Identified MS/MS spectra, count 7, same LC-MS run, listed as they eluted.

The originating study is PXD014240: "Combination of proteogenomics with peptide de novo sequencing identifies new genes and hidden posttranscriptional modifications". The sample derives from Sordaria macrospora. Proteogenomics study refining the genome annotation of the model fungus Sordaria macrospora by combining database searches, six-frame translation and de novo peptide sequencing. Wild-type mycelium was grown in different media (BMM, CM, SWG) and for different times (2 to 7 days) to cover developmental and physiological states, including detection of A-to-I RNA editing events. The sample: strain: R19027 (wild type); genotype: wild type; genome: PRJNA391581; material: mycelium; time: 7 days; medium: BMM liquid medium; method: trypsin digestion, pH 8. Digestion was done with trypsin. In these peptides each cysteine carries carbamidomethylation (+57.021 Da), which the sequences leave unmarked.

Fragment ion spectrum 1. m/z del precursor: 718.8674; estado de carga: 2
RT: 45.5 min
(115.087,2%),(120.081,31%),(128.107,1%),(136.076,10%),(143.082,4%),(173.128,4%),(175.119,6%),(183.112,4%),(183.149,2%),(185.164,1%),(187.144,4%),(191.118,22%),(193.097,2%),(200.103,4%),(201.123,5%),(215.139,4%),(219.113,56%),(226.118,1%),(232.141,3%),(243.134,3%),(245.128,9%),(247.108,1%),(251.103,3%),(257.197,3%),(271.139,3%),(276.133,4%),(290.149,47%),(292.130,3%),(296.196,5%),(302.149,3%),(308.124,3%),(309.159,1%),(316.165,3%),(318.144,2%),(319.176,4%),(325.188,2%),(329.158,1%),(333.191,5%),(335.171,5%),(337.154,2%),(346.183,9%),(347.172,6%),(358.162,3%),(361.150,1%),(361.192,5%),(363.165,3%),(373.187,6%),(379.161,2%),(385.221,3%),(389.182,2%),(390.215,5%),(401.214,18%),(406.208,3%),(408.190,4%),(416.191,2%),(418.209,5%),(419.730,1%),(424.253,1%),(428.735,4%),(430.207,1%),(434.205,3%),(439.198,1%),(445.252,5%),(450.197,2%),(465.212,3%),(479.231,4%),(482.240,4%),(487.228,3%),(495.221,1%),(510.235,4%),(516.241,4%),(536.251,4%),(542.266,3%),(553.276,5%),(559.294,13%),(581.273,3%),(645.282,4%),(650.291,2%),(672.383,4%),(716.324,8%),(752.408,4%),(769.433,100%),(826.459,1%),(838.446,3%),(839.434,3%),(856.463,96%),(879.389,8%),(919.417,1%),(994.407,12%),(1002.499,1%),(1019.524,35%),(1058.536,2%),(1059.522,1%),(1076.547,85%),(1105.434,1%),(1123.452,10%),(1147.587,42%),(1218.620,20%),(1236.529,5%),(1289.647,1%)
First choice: FAAAGYSPINVNGR (confidence 99%)
Calculated mass: 1435.7208 Da
Error: -0.4 ppm
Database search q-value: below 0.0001
Order not fixed by the main ion series: none
Explained peaks: 115.087 -> internal-AA-CO, 120.081 -> imm. F, 136.076 -> imm. Y, 143.082 -> internal-AA, 175.119 -> y(1)+, 191.118 -> a(2)+, 200.103 -> internal-AAG, 219.113 -> b(2)+, 232.141 -> y(2)+, 251.103 -> internal-YS, 271.139 -> internal-VNG, 290.149 -> b(3)+, 292.130 -> internal-AGY, 308.124 -> internal-GYS, 325.188 -> internal-PIN, 329.158 -> y(3)-NH3+, 346.183 -> y(3)+, 363.165 -> internal-AAGY, 379.161 -> internal-AGYS, 385.221 -> y(7)++, 390.215 -> a(5)+, 418.209 -> b(5)+, 419.730 -> y(8)-H2O++, 424.253 -> internal-PINV, 428.735 -> y(8)++, 445.252 -> y(4)+, 542.266 -> y(5)-NH3+, 553.276 -> a(6)+, 559.294 -> y(5)+, 581.273 -> b(6)+, 650.291 -> b(7)-H2O+, 672.383 -> y(6)+, 752.408 -> y(7)-NH3+, 769.433 -> y(7)+, 838.446 -> y(8)-H2O+, 839.434 -> y(8)-NH3+, 856.463 -> y(8)+, 1002.499 -> y(9)-NH3+, 1019.524 -> y(9)+, 1058.536 -> y(10)-H2O+, 1059.522 -> y(10)-NH3+, 1076.547 -> y(10)+, 1147.587 -> y(11)+, 1218.620 -> y(12)+, 1289.647 -> y(13)+
Likely interfering peptide: VTLEDYAEDPER [z=2] - 201.123 -> b(2)+, 401.214 -> y(3)+, 516.241 -> y(4)+, 645.282 -> y(5)+, 716.324 -> y(6)+, 879.389 -> y(7)+, 994.407 -> y(8)+, 1123.452 -> y(9)+

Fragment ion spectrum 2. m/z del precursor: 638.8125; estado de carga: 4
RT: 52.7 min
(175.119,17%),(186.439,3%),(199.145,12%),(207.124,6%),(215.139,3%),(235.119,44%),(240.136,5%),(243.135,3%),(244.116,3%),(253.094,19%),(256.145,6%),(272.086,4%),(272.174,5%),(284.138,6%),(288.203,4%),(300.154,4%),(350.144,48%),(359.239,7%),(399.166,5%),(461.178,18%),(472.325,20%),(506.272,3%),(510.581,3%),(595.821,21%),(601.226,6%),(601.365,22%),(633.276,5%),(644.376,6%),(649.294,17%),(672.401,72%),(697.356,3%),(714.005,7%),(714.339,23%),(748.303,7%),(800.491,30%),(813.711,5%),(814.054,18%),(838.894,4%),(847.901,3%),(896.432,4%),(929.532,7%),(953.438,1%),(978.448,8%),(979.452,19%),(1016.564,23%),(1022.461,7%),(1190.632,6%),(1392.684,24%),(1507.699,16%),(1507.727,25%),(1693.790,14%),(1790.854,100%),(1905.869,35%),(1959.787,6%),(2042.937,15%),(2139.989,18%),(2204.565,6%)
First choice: IGIEPHDPWDSDSSSEKAELAIR (confidence 99%)
Calculated mass: 2551.2191 Da
Error: +0.7 ppm
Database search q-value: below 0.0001
Order not fixed by the main ion series: G2-E4, S11-D12
Explained peaks: 175.119 -> y(1)+, 207.124 -> internal-PH-CO, 215.139 -> internal-IE-CO, 235.119 -> internal-PH, 243.135 -> internal-IE, 253.094 -> internal-HD, 256.145 -> internal-PW-CO, 284.138 -> internal-PW, 288.203 -> y(2)+, 300.154 -> internal-GIE, 350.144 -> internal-PHD, 359.239 -> y(3)+, 399.166 -> internal-DPW, 472.325 -> y(4)+, 595.821 -> y(11)++, 601.226 -> internal-PWDSD, 601.365 -> y(5)+, 633.276 -> internal-PHDPW, 672.401 -> y(6)+, 714.005 -> y(19)+++, 748.303 -> internal-PHDPWD, 800.491 -> y(7)+, 813.711 -> y(22)+++, 838.894 -> y(15)-NH3++, 929.532 -> y(8)+, 953.438 -> y(17)++, 1016.564 -> y(9)+, 1190.632 -> y(11)+, 1392.684 -> y(13)+, 1507.727 -> y(14)+, 1693.790 -> y(15)+, 1790.854 -> y(16)+, 1905.869 -> y(17)+, 2042.937 -> y(18)+, 2139.989 -> y(19)+

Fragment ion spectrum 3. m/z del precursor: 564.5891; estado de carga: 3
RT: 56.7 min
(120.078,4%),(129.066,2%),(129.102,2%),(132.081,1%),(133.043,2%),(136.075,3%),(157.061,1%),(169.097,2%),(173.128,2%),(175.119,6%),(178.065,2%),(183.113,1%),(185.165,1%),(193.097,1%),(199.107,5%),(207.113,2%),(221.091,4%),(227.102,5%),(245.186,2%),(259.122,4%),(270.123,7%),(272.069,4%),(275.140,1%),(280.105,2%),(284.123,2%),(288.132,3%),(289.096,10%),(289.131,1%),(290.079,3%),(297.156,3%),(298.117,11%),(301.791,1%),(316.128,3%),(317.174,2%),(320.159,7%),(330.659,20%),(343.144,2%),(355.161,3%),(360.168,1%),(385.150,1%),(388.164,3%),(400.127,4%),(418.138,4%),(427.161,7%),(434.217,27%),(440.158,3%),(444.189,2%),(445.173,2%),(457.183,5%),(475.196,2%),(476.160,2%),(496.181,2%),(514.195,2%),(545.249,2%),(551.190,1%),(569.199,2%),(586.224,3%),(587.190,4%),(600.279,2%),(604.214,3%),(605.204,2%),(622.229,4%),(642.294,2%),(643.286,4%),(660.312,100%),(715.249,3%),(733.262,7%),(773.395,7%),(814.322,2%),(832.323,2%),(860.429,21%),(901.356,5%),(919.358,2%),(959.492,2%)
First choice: EWECQVSLPEGAMR (confidence 99%)
Calculated mass: 1690.7443 Da
Error: +0.7 ppm
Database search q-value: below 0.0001
Order not fixed by the main ion series: E1-W2, P9-E10, G11-M13
Explained peaks: 129.066 -> internal-GA, 133.043 -> imm. C(cam), 175.119 -> y(1)+, 199.107 -> internal-PE-CO, 227.102 -> internal-PE, 272.069 -> internal-EC-H2O, 284.123 -> internal-PEG, 288.132 -> a(2)+, 289.096 -> internal-CQ, 289.131 -> y(2)-NH3+, 290.079 -> internal-EC, 298.117 -> b(2)-H2O+, 316.128 -> b(2)+, 330.659 -> y(6)++, 355.161 -> internal-PEGA, 360.168 -> y(3)-NH3+, 388.164 -> internal-CQV, 400.127 -> internal-ECQ-H2O, 418.138 -> internal-ECQ, 427.161 -> b(3)-H2O+, 434.217 -> y(4)+, 445.173 -> b(3)+, 475.196 -> internal-CQVS, 476.160 -> internal-WEC, 545.249 -> y(5)-H2O+, 587.190 -> b(4)-H2O+, 604.214 -> internal-WECQ, 605.204 -> b(4)+, 643.286 -> y(6)-NH3+, 660.312 -> y(6)+, 715.249 -> b(5)-H2O+, 733.262 -> b(5)+, 773.395 -> y(7)+, 814.322 -> b(6)-H2O+, 832.323 -> b(6)+, 860.429 -> y(8)+, 901.356 -> b(7)-H2O+, 919.358 -> b(7)+, 959.492 -> y(9)+

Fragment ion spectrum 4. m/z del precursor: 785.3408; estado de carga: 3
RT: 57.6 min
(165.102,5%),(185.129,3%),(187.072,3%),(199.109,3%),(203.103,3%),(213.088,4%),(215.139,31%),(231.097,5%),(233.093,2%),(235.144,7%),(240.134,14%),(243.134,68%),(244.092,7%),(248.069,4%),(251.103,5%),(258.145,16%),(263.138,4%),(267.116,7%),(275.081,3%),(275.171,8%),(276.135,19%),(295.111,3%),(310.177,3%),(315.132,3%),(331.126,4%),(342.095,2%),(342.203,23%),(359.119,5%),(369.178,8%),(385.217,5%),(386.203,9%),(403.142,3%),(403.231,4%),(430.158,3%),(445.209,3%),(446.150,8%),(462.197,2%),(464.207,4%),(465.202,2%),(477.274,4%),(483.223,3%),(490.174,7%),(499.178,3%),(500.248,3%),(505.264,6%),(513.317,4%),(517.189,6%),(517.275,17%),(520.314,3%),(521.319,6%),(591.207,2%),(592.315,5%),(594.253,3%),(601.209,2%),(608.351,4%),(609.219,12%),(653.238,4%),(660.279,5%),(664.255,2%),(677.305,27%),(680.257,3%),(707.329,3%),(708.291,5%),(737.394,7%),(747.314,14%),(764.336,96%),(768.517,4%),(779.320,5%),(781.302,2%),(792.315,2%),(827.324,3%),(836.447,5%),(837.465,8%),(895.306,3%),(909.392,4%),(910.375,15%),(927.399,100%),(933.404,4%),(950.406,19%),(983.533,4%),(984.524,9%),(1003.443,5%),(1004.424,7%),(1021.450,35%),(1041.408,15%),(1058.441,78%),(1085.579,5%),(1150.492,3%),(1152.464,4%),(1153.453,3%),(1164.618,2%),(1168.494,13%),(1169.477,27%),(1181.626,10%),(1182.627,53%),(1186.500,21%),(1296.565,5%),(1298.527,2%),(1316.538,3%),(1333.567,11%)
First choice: LEVYSDQDAFQMYSCNQQK (confidence 99%)
Calculated mass: 2352.9991 Da
Error: +0.6 ppm
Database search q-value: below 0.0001
Order not fixed by the main ion series: L1-E2, S5-D6, Q7-D8, Q18-K19
Explained peaks: 187.072 -> internal-DA, 215.139 -> a(2)+, 233.093 -> internal-YS-H2O, 235.144 -> internal-VY-CO, 243.134 -> b(2)+, 244.092 -> internal-DQ, 248.069 -> internal-SC, 251.103 -> internal-YS, 258.145 -> y(2)-NH3+, 263.138 -> internal-VY, 267.116 -> internal-MY-CO, 275.081 -> internal-CN, 275.171 -> y(2)+, 276.135 -> internal-FQ, 295.111 -> internal-MY, 315.132 -> internal-QDA, 331.126 -> internal-SDQ, 342.203 -> b(3)+, 359.119 -> internal-DQD, 385.217 -> y(3)-H2O+, 386.203 -> y(3)-NH3+, 403.142 -> internal-CNQ, 403.231 -> y(3)+, 430.158 -> internal-DQDA, 446.150 -> internal-SDQD, 462.197 -> internal-QDAF, 464.207 -> y(7)++, 477.274 -> a(4)+, 490.174 -> internal-SCNQ, 500.248 -> y(4)-NH3+, 505.264 -> b(4)+, 517.275 -> y(4)+, 660.279 -> y(5)-NH3+, 677.305 -> y(5)+, 707.329 -> b(6)+, 747.314 -> y(6)-NH3+, 764.336 -> y(6)+, 909.392 -> y(7)-H2O+, 910.375 -> y(7)-NH3+, 927.399 -> y(7)+, 950.406 -> b(8)+, 1003.443 -> b(9)-H2O+, 1004.424 -> b(9)-NH3+, 1021.450 -> b(9)+, 1041.408 -> y(8)-NH3+, 1058.441 -> y(8)+, 1169.477 -> y(9)-NH3+, 1186.500 -> y(9)+, 1296.565 -> b(11)+, 1316.538 -> y(10)-NH3+, 1333.567 -> y(10)+

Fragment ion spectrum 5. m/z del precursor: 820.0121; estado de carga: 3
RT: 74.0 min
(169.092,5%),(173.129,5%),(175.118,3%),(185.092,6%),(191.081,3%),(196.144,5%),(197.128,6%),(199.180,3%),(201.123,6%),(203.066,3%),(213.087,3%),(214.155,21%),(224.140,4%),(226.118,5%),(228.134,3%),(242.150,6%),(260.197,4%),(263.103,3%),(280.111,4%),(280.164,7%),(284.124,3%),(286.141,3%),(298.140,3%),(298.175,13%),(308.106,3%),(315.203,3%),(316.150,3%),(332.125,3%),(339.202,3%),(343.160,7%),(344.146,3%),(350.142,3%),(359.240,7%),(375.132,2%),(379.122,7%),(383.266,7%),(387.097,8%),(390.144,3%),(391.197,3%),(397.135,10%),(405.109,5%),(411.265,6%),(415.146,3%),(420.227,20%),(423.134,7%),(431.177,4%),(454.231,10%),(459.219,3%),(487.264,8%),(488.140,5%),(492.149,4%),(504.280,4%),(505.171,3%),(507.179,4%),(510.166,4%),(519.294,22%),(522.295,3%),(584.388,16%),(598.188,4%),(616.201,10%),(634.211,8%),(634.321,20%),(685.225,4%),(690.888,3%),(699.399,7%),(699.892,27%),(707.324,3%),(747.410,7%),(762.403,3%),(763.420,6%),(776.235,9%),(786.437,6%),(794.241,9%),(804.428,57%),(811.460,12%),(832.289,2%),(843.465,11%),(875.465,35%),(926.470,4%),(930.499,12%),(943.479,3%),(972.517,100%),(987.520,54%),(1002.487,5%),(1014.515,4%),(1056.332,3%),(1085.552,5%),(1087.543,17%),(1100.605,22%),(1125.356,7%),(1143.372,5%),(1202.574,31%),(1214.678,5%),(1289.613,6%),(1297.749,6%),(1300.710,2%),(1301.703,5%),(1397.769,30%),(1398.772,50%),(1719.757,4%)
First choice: EDCTQCFDSIDDPAGLDVCLK (confidence 99%)
Calculated mass: 2457.0134 Da
Error: +0.4 ppm
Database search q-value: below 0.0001
Order not fixed by the main ion series: E1-C3, T4-Q5, F7-D8, L20-K21
Explained peaks: 173.129 -> internal-SI-CO, 185.092 -> internal-DP-CO, 201.123 -> internal-SI, 203.066 -> internal-DS, 213.087 -> internal-DP, 226.118 -> internal-PAG, 260.197 -> y(2)+, 263.103 -> internal-FD, 280.111 -> internal-CF-CO, 284.124 -> internal-DPA, 286.141 -> internal-GLD, 298.140 -> internal-DSI-H2O, 308.106 -> internal-CF, 316.150 -> internal-DSI, 344.146 -> internal-IDD, 375.132 -> internal-DVC, 387.097 -> b(3)-H2O+, 390.144 -> internal-CTQ, 405.109 -> b(3)+, 420.227 -> y(3)+, 423.134 -> internal-CFD, 431.177 -> internal-DSID, 454.231 -> internal-PAGLD, 488.140 -> b(4)-H2O+, 505.171 -> internal-DCTQ, 510.166 -> internal-CFDS, 519.294 -> y(4)+, 616.201 -> b(5)-H2O+, 634.211 -> b(5)+, 634.321 -> y(5)+, 747.410 -> y(6)+, 776.235 -> b(6)-H2O+, 794.241 -> b(6)+, 804.428 -> y(7)+, 875.465 -> y(8)+, 972.517 -> y(9)+, 1056.332 -> b(8)+, 1087.543 -> y(10)+, 1125.356 -> b(9)-H2O+, 1143.372 -> b(9)+, 1202.574 -> y(11)+
Likely interfering peptide: QIPSLIGSGGAALDALR [z=2] - 175.118 -> y(1)+, 242.150 -> b(2)+, 339.202 -> b(3)+, 359.240 -> y(3)+, 843.465 -> y(9)+, 930.499 -> y(10)+, 987.520 -> y(11)+, 1100.605 -> y(12)+, 1397.769 -> y(15)+

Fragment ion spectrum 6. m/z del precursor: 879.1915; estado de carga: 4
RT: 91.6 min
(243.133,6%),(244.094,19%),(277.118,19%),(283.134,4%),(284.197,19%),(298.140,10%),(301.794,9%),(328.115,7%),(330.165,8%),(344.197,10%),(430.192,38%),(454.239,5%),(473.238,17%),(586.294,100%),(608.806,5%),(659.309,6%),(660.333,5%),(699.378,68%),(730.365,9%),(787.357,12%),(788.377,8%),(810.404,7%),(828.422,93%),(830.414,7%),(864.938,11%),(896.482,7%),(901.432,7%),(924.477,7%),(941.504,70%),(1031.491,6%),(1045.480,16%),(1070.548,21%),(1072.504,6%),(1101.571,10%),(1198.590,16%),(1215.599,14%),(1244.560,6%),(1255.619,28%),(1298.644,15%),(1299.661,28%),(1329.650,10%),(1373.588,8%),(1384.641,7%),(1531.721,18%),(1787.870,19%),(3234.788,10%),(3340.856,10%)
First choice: ALVEGSKTWQDIESELPVFEGQELEIRPAEN (confidence 90%)
Calculated mass: 3512.7311 Da
Error: +1.6 ppm
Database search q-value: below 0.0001
Order not fixed by the main ion series: A1-V3, E4-D11, I12-V18, F19-E20, P28-N31
Explained peaks: 243.133 -> internal-IE, 244.094 -> y(2)-H2O+, 277.118 -> internal-FE, 284.197 -> b(3)+, 298.140 -> internal-PAE, 330.165 -> internal-IES, 344.197 -> internal-PVF, 430.192 -> y(4)+, 454.239 -> internal-RPAE, 473.238 -> internal-PVFE, 586.294 -> y(5)+, 699.378 -> y(6)+, 810.404 -> y(7)-H2O+, 828.422 -> y(7)+, 924.477 -> y(8)-NH3+, 941.504 -> y(8)+, 1070.548 -> y(9)+, 1198.590 -> y(10)+, 1215.599 -> b(11)+, 1255.619 -> y(11)+, 1531.721 -> y(13)+

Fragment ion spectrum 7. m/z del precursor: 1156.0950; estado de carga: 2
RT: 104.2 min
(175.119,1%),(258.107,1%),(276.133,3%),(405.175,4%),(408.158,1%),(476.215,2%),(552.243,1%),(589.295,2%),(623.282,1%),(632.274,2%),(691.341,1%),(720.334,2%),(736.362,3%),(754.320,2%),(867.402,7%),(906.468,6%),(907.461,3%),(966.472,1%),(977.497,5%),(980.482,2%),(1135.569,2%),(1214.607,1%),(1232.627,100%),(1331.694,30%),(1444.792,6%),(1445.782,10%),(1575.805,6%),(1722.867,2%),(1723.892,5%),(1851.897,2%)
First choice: LAFQEFMIVPSAAPSFSEALR (confidence 99%)
Calculated mass: 2310.1718 Da
Error: +1.6 ppm
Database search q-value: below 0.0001
Order not fixed by the main ion series: L1-Q4, S11-A12, P14-L20
Explained peaks: 175.119 -> y(1)+, 258.107 -> internal-QE, 276.133 -> internal-FQ, 405.175 -> internal-FQE, 408.158 -> internal-EFM, 476.215 -> internal-AFQE, 552.243 -> internal-FQEF, 589.295 -> b(5)+, 736.362 -> b(6)+, 867.402 -> b(7)+, 906.468 -> y(8)+, 977.497 -> y(9)+, 980.482 -> b(8)+, 1135.569 -> y(11)+, 1214.607 -> y(12)-H2O+, 1232.627 -> y(12)+, 1331.694 -> y(13)+, 1444.792 -> y(14)+, 1575.805 -> y(15)+, 1722.867 -> y(16)+, 1851.897 -> y(17)+